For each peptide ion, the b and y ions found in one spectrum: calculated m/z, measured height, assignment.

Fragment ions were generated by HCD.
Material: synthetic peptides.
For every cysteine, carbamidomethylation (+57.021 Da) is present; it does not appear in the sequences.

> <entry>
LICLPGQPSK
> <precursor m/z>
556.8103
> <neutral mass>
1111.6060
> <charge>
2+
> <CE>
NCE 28
MZ	RelativeIntensity	ion
147.11	0.010	y1
227.18	0.280	b2
307.17	0.030	y6 2+
331.20	0.180	y3
387.21	0.440	b3
443.73	0.120	y8 2+
500.27	0.070	y9 2+
516.28	0.040	y5
613.33	1.000	y6
726.41	0.200	y7
782.42	0.010	b7
886.45	0.590	y8
999.53	0.020	y9
$$$$

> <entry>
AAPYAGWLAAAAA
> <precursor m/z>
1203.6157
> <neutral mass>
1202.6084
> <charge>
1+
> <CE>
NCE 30
MZ	RelativeIntensity	ion
240.13	0.070	b3
374.20	0.030	y5
403.20	0.280	b4
474.23	0.220	b5
531.26	0.290	b6
717.34	0.710	b7
830.42	1.000	b8
901.46	0.760	b9
972.49	0.480	b10
1043.53	0.210	b11
1114.57	0.040	b12
$$$$

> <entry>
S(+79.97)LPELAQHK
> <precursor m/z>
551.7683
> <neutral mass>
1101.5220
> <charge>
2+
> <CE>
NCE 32
MZ	RelativeIntensity	ion
147.11	0.040	y1
284.17	0.070	y2
411.73	1.000	y7 2+
412.23	0.400	y3
468.27	0.020	y8 2+
483.27	0.090	y4
596.35	0.180	y5
725.39	0.160	y6
822.45	0.400	y7
$$$$

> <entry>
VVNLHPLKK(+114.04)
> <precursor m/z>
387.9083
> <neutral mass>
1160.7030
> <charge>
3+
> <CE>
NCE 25
MZ	RelativeIntensity	ion
199.14	0.160	b2
261.16	0.090	y1
300.20	0.080	y4 2+
313.19	0.030	b3
368.73	0.360	y5 2+
389.25	0.100	y2
425.27	0.130	y6 2+
426.27	0.010	b4
482.29	0.840	y7 2+
502.33	0.050	y3
531.82	1.000	y8 2+
563.33	0.020	b5
599.39	0.920	y4
736.45	0.170	y5
849.53	0.050	y6
$$$$

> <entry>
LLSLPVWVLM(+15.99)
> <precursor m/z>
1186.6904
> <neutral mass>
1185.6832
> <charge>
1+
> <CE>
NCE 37
MZ	RelativeIntensity	ion
166.05	0.490	y1
227.18	0.160	b2
279.14	0.860	y2
314.21	1.000	b3
378.21	0.060	y3
427.29	0.090	b4
524.34	0.060	b5
564.29	0.060	y4
623.41	0.030	b6
760.41	0.020	y6
809.49	0.020	b7
908.56	0.020	b8
$$$$

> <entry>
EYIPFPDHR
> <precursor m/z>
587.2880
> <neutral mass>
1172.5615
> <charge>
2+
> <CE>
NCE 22
MZ	RelativeIntensity	ion
175.12	0.040	y1
293.11	0.490	b2
312.18	0.090	y2
384.69	0.450	y6 2+
406.20	0.180	b3
441.24	0.160	y7 2+
524.26	0.110	y4
671.33	0.020	y5
768.38	1.000	y6
881.46	0.040	y7
$$$$

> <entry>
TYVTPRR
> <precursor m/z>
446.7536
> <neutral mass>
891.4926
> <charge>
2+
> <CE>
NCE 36
MZ	RelativeIntensity	ion
175.12	0.690	y1
265.12	1.000	b2
265.16	0.140	y4 2+
314.70	0.350	y5 2+
364.19	0.290	b3
396.23	0.500	y6 2+
428.27	0.400	y3
529.32	0.360	y4
628.39	0.720	y5
$$$$

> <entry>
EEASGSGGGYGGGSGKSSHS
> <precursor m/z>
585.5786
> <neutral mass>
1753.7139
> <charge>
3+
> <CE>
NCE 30
MZ	RelativeIntensity	ion
243.11	0.100	y2
259.09	0.290	b2
330.13	0.070	b3
417.17	0.110	y4
430.70	0.150	y10 2+
512.23	0.080	y11 2+
540.74	0.090	y12 2+
569.25	0.200	y13 2+
597.76	0.760	y14 2+
602.29	0.120	y6
641.28	0.440	y15 2+
669.78	1.000	b16 2+
713.30	0.690	b17 2+
748.82	0.500	y18 2+
803.36	0.180	y9
860.39	0.380	y10
1023.45	0.070	y11
$$$$

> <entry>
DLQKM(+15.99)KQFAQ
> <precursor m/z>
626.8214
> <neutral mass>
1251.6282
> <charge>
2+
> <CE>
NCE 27
MZ	RelativeIntensity	ion
147.08	0.800	y1
218.11	0.267	y2
229.12	0.600	b2
357.18	0.333	b3
365.18	0.200	y3
444.73	0.133	b7 2+
448.74	0.133	y7 2+
512.77	0.467	y8 2+
518.27	0.333	b8 2+
553.79	1.000	b9 2+
569.31	0.533	y9 2+
621.34	0.200	y5
632.31	0.200	b5
760.40	0.133	b6
768.37	0.333	y6
888.46	0.200	b7
896.47	0.333	y7
1024.52	0.067	y8
1035.53	0.133	b8
1106.57	0.200	b9
$$$$

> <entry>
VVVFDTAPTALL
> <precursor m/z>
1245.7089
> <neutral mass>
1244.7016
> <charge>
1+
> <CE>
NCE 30
MZ	RelativeIntensity	ion
199.14	0.300	b2
245.19	0.070	y2
298.21	0.270	b3
316.22	0.050	y3
445.28	0.070	b4
514.32	1.000	y5
560.31	0.070	b5
585.36	0.150	y6
661.36	0.140	b6
686.41	0.050	y7
732.39	0.210	b7
930.49	0.030	b9
1001.53	0.030	b10
$$$$

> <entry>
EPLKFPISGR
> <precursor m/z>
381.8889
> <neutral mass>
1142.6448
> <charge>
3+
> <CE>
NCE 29
MZ	RelativeIntensity	ion
175.12	0.130	y1
232.14	0.060	y2
265.16	0.080	y5 2+
319.17	1.000	y3
402.74	0.010	y7 2+
432.26	0.230	y4
529.31	0.180	y5
676.38	0.040	y6
$$$$